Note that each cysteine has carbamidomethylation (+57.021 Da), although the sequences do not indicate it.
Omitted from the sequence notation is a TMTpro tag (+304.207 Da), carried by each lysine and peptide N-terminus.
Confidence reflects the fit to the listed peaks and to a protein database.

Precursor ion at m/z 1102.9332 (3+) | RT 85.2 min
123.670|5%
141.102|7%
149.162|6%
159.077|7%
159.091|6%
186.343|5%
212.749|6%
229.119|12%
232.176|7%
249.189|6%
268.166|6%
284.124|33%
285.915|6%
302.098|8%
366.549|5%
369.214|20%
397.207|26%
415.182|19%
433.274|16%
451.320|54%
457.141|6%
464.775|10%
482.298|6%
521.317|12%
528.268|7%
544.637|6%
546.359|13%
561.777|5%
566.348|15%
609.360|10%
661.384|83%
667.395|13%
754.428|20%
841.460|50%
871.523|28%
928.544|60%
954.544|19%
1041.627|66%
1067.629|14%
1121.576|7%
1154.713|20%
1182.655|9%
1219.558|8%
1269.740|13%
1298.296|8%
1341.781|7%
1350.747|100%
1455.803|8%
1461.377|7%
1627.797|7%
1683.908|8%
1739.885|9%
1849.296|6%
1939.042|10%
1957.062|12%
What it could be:
1. QLDPLGILDADLDSSVPADIISSTDK (confidence 99%)
PTMs: only the fixed ones
Calculated mass: 3305.7739 Da
Precursor mass error: +1.2 ppm
Share of listed intensity explained: 79%
Taxon: Mus musculus
Observed mass: 3305.778 Da
Peptide ends: one end was not made by the enzyme
What each peak is:
| m/z | ion |
|---|---|
| 229.119 | int LD |
| 268.166 | int PLG |
| 284.124 | int PAD |
| 302.098 | int DAD |
| 397.207 | int PADI |
| 415.182 | int LDAD |
| 433.274 | b1+ |
| 451.320 | y1+ |
| 546.359 | b2+ |
| 566.348 | y2+ |
| 609.360 | int PLGILD |
| 661.384 | b3+ |
| 667.395 | y3+ |
| 754.428 | y4+ |
| 841.460 | y5+ |
| 871.523 | b5+ |
| 928.544 | b6+ |
| 954.544 | y6+ |
| 1041.627 | b7+ |
| 1067.629 | y7+ |
| 1154.713 | b8+ |
| 1182.655 | y8+ |
| 1269.740 | b9+ |
| 1350.747 | y10+ |
| 1455.803 | b11+ |
| 1683.908 | b13+ |
| 1939.042 | b16-H2O+ |
| 1957.062 | b16+ |

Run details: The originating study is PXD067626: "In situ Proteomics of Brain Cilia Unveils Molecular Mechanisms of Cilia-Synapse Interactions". The sample originates from Mus musculus. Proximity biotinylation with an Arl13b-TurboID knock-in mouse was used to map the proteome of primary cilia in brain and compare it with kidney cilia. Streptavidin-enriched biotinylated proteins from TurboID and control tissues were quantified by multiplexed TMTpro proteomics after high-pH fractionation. Experimental condition: extract: streptavidin-enriched biotinylated proteins; fraction: fraction 6. Protease for the digest: trypsin. Fragmentation: HCD.